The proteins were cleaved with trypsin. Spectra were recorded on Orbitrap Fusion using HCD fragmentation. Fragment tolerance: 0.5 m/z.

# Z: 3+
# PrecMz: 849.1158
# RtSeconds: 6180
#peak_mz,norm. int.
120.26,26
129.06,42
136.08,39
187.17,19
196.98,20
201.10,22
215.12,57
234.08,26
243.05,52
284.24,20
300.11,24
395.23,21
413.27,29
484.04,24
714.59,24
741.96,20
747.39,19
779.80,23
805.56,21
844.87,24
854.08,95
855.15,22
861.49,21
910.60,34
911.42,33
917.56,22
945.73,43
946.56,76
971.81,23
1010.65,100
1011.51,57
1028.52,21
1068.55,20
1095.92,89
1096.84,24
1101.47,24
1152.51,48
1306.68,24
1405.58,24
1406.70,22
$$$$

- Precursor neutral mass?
  Taking the proton mass 1.00728 off the m/z and then multiplying by 3 gives 2544.326 Da.

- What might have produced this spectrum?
  1. ELLGLEALSTIVESTGAARAEAESK (prob. 99%)

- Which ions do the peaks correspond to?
  1010.65	y20 2+
854.08	y17 2+
1095.92	y22 2+
215.12	a2
243.05	b2
1152.51	y23 2+
945.73	y19 2+
129.06	y1-H2O
910.60	y18 2+
413.27	b4
234.08	y2
1405.58	y14
844.87	y17-H2O 2+
1306.68	y13
1406.70	y14 isotope
395.23	b4-H2O
861.49	y8